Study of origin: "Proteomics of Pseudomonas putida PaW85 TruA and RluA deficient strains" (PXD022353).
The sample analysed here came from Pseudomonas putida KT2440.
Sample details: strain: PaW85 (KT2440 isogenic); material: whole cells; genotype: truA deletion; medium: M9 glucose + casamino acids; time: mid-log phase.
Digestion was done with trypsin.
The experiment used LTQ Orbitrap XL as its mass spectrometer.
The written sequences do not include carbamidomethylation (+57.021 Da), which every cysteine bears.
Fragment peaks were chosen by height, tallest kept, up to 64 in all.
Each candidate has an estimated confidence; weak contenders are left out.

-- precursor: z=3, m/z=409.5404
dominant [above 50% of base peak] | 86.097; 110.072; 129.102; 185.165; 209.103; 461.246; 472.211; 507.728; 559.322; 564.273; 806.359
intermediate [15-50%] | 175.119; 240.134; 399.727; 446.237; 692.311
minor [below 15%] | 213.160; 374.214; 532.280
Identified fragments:
- 175.119: y1
- 374.214: y3
- 461.246: y4
- 532.280: y5
- 692.311: y6
- 806.359: y7
- 472.211: y8++
- 507.728: y9++
- 564.273: y10++
- 213.160: b2
- 185.165: a2
- 209.103: internal AH
- 86.097: imm L/I
- 110.072: imm H
Putative IDs:
1. VLAHNCASAQR, probability 99%
Mods: only the fixed ones; Molecular formula: C49H83N19O16S; Calculated monoisotopic mass: 1225.5986 Da; Mass error: +0.6 ppm; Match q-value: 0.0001; Neutral mass: 1225.599 Da; Residues whose order the peaks leave open: A9-Q10